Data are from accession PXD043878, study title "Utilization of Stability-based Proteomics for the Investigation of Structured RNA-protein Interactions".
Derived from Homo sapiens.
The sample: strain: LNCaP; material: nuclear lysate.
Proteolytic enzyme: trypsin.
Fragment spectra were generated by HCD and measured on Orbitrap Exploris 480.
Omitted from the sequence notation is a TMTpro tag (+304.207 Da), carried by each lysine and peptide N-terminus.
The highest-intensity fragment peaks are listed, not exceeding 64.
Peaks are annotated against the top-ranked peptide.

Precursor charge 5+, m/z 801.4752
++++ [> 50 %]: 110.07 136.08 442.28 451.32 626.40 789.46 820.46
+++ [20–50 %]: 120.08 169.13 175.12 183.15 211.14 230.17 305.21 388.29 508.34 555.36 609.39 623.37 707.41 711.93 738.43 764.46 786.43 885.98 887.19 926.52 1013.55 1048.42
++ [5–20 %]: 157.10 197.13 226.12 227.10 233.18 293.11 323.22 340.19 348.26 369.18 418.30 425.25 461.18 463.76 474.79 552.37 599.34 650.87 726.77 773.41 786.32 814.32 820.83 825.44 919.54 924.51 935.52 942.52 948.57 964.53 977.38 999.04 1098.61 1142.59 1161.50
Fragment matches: y1 +K (451.32), y2 +T (552.37), y3 +G (609.39), y4 +E (738.43), y6 +PL (948.57), y6++ (474.79), b7++ (711.93), b11+++ (726.77), b12+++ +L (764.46), b16+++ (887.19), b17+++ +P (919.54), intact tag (305.21)
Candidate: TLVNKEEPPKELPAAEPVLSPLEGTK
Conf.: 0.90
PTMs: only the fixed ones
Chemical formula: C157[13C]28H308N34[15N]8O53
Precursor mass error: -0.1 ppm
Explained intensity: 19%
Bonds covered: 10 of 25
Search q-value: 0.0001
Organism: Homo sapiens